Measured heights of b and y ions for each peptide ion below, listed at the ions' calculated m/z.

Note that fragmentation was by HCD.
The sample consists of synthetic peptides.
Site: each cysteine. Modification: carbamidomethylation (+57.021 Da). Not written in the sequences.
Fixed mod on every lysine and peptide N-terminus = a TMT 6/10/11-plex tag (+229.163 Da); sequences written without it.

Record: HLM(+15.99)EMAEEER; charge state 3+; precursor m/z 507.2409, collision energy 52
[175.119, 28] [y(1)],
[184.118, 9] [b(1)²⁺],
[240.660, 8] [b(2)²⁺],
[304.162, 18] [y(2)],
[314.178, 7] [b(3)²⁺],
[367.229, 100] [b(1)],
[378.699, 2] [b(4)²⁺],
[433.204, 6] [y(3)],
[480.313, 24] [b(2)],
[562.247, 4] [y(4)],
[627.349, 2] [b(3)],
[633.284, 7] [y(5)],
[764.324, 2] [y(6)]

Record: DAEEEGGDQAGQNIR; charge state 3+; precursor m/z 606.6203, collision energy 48
[175.119, 70] [y(1)],
[288.203, 10] [y(2)],
[345.197, 47] [b(1)],
[402.246, 17] [y(3)],
[416.234, 49] [b(2)],
[530.305, 6] [y(4)],
[545.277, 100] [b(3)],
[587.326, 61] [y(5)],
[658.363, 35] [y(6)],
[674.319, 61] [b(4)],
[786.422, 8] [y(7)],
[803.362, 17] [b(5)],
[860.383, 8] [b(6)],
[901.449, 5] [y(8)],
[917.405, 6] [b(7)],
[1032.432, 8] [b(8)]

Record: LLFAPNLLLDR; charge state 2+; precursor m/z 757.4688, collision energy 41
[175.119, 100] [y(1)],
[290.146, 8] [y(2)],
[343.254, 88] [b(1)],
[403.230, 8] [y(3)],
[456.338, 63] [b(2)],
[516.314, 8] [y(4)],
[603.407, 54] [b(3)],
[629.398, 7] [y(5)],
[674.444, 71] [b(4)],
[743.441, 3] [y(6)],
[771.497, 1] [b(5)],
[840.494, 28] [y(7)],
[885.540, 38] [b(6)],
[911.531, 17] [y(8)],
[998.624, 10] [b(7)],
[1058.599, 23] [y(9)],
[1111.708, 2] [b(8)],
[1171.683, 26] [y(10)]

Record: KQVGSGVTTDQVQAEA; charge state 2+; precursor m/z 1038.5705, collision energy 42
[219.098, 1] [y(2)],
[418.193, 1] [y(4)],
[587.428, 33] [b(1)],
[608.377, 33] [b(8)²⁺],
[658.901, 9] [b(9)²⁺],
[715.487, 30] [b(2)],
[716.414, 100] [b(10)²⁺],
[780.443, 23] [b(11)²⁺],
[814.555, 14] [b(3)],
[829.978, 2] [b(12)²⁺],
[871.577, 9] [b(4)],
[958.609, 9] [b(5)],
[1015.630, 19] [b(6)],
[1114.698, 11] [b(7)],
[1215.746, 4] [b(8)],
[1316.794, 1] [b(9)],
[1431.821, 9] [b(10)],
[1559.879, 2] [b(11)]